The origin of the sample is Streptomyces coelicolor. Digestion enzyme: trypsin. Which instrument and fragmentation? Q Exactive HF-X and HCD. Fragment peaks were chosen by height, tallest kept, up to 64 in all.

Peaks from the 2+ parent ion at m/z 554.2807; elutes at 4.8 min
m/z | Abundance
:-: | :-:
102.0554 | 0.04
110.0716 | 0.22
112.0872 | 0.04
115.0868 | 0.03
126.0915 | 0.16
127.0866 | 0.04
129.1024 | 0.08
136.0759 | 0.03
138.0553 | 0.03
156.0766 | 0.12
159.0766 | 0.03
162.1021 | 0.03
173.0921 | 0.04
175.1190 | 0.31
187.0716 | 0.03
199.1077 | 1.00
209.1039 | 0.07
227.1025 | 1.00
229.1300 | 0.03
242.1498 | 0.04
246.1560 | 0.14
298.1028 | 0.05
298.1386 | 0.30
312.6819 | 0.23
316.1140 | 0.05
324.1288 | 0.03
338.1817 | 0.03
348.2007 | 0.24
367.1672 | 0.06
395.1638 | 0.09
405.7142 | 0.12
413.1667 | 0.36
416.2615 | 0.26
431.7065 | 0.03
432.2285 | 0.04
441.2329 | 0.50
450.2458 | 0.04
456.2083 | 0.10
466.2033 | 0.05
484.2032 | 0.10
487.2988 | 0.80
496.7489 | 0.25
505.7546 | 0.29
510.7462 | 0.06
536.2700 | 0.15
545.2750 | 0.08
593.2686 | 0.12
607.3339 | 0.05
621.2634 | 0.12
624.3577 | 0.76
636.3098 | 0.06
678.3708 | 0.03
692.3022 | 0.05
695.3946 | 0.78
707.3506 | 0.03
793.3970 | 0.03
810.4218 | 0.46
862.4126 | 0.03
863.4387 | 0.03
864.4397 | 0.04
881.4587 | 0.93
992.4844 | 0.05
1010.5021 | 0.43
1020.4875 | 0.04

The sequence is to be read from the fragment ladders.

Precursor: m/z 554.2807; charge: 2+; neutral mass: 1106.547 Da.

We read the y series from the C-terminus, starting from water plus a proton (19.018):
y1 175.1190: +156.1012 = R
y2 246.1560: +71.0370 = A
y(n) 416.2615: +170.1055 = a mass that would fit A + V, or G + L/I
y(n) 487.2988: +71.0373 = A
y(n) 624.3577: +137.0589 = H
y(n) 695.3946: +71.0369 = A
y(n) 810.4218: +115.0272 = D
y(n) 881.4587: +71.0369 = A
y(n) 1010.5021: +129.0434 = E
Final y -> MH+: 97.05 = P

The b ladder begins at 1.007 (a proton) and is read from the N-terminus:
b2 227.1025: +226.0952 = a mass that would fit E + P
b3 298.1386: +71.0361 = A
b4 413.1667: +115.0281 = D
b5 484.2032: +71.0365 = A
b6 621.2634: +137.0602 = H
b7 692.3022: +71.0388 = A
b(n) 862.4126: +170.1104 = a mass that would fit A + V, or G + L/I
MH+ - H2O - last b ion: 227.13 = a mass that would fit A + R, or L/I + N, or Q + V

From these steps alone: PEADAHA[gap 170.1104]AR.

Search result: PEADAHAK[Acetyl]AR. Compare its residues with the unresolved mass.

170.1104 = K[Acetyl] (calculated 170.106)
Whole peptide: calculated 1106.547 Da, measured 1106.547.

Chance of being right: 0.99
Peaks accounted for:
a2: 199.11
b2: 227.10
y8: 881.46
y4: 487.30
y6: 695.39
y5: 624.36
y8++: 441.23
y7: 810.42
y9: 1010.50
b4: 413.17
y1: 175.12
b3: 298.14
y9++: 505.75
y3: 416.26
y9-H2O++: 496.75
y6++: 348.20
y5++: 312.68
H immonium: 110.07
K(ac)-NH3 immonium: 126.09
y2: 246.16
y7++: 405.71
a6: 593.27
b6: 621.26
a5: 456.21
b5: 484.20
parent-H2O++: 545.28
internal-AH: 209.10
internal-EAD-H2O: 298.10
internal-EAD: 316.11
b7: 692.30
y9-H2O: 992.48
y5-NH3: 607.33
R-NH3 immonium: 112.09
internal-AK[Acetyl]: 242.15
y8-NH3: 864.44
E immonium: 102.06
internal-AHAK[Acetyl]: 450.25
y8-H2O++: 432.23
internal-AD-CO: 159.08
y2-NH3: 229.13
b8: 862.41
internal-DAH: 324.13
y7-NH3: 793.40
internal-AD: 187.07
b8++: 431.71
y6-NH3: 678.37